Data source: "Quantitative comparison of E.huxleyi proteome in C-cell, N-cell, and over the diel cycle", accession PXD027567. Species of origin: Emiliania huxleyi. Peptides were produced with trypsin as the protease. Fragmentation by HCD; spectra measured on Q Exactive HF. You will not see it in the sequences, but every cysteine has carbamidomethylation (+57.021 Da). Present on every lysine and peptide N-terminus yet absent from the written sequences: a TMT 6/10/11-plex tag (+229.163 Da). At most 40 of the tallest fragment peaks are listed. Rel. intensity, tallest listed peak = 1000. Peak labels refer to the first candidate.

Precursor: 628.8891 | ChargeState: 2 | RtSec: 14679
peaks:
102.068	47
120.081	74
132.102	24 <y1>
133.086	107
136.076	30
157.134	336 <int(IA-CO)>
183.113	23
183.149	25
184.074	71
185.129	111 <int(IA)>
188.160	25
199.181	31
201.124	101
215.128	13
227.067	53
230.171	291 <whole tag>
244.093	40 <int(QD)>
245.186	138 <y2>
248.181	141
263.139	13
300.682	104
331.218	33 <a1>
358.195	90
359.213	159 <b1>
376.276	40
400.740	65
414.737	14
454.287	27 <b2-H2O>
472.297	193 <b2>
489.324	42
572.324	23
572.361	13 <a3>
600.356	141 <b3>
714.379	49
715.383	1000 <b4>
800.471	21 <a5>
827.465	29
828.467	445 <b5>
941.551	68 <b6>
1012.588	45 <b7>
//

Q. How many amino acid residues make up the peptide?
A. Residues: 9.

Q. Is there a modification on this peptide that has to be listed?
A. No, none to report.

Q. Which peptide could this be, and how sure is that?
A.
* ELQDIIAIL [0.99]

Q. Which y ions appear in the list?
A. y1 and y2.